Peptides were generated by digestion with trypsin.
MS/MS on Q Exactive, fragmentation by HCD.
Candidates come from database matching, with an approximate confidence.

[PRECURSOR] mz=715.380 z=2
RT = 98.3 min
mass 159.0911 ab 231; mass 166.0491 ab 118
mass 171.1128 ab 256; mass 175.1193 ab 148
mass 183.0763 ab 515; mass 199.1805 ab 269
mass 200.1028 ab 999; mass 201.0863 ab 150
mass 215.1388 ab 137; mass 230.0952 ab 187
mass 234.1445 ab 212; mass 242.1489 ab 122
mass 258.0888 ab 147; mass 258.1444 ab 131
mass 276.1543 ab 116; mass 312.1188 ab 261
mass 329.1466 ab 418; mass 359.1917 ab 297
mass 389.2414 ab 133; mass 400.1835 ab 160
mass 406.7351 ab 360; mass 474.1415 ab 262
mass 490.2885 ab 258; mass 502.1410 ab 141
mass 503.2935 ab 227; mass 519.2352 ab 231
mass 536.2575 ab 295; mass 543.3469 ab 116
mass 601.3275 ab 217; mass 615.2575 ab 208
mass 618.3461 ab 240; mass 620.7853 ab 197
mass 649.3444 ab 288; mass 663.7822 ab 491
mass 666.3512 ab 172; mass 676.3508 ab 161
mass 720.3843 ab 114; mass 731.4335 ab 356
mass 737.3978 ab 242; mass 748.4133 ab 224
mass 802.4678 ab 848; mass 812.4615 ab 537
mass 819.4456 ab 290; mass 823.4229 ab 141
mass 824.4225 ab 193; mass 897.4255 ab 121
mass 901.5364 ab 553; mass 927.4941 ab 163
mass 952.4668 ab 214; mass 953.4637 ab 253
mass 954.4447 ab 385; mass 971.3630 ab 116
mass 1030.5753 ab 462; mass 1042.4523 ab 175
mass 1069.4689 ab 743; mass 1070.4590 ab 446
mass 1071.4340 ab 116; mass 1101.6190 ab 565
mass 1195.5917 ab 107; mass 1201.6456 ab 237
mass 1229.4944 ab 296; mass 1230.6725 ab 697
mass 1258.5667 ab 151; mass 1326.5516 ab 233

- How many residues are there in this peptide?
  A total of 13 residues.

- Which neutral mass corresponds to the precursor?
  1428.745 Da = 2 × (m/z − 1.00728).

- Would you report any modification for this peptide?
  The answer is no.

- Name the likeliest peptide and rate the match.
  AQEAEVALQTLEK
Posterior probability: 0.99

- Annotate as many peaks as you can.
  183.08 b2-17, 200.10 b2, 258.14 y2-18, 276.15 y2, 312.12 b3-17, 329.15 b3, 389.24 y3, 400.18 b4, 490.29 y4, 601.33 y5-17, 618.35 y5, 731.43 y6, 802.47 y7, 901.54 y8, 1030.58 y9, 1101.62 y10, 1230.67 y11

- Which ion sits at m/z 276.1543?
  That peak, m/z 276.1543, is y2: the last 2 residues (EK), charge 1+.